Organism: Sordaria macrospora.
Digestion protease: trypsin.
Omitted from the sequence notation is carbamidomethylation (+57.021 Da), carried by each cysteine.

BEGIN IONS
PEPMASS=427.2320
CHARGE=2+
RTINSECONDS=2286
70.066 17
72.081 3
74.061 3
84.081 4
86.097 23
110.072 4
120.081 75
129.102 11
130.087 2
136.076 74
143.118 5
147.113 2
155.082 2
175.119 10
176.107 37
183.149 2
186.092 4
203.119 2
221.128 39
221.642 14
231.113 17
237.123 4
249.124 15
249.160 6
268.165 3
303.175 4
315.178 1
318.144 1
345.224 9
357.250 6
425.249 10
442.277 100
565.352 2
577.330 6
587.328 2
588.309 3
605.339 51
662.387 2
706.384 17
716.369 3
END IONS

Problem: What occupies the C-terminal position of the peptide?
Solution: That is arginine (R).

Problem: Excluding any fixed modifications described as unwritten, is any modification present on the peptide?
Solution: No modification to report.

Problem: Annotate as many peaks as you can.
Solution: 175.119 = y1; 345.224 = y3; 442.277 = y4; 221.642 = y4^2; 605.339 = y5; 303.175 = y5^2; 706.384 = y6; 249.124 = b2; 425.249 = y4-NH3; 588.309 = y5-NH3; 231.113 = b2-H2O; 221.128 = a2; 155.082 = internal-PG; 268.165 = internal-PGL; 318.144 = internal-YPG; 70.066 = imm. P; 74.061 = imm. T; 86.097 = imm. L/I; 120.081 = imm. F; 136.076 = imm. Y

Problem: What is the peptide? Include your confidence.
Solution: FTYPGLR (confidence 99%)

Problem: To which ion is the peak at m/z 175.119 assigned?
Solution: m/z 175.119 corresponds to y1, i.e. the last residue (R), charge 1+.

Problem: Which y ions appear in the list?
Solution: y1, y3, y4, y5 and y6.

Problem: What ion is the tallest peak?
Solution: m/z 442.277 represents y4, namely the last 4 residues (PGLR), charge 1+.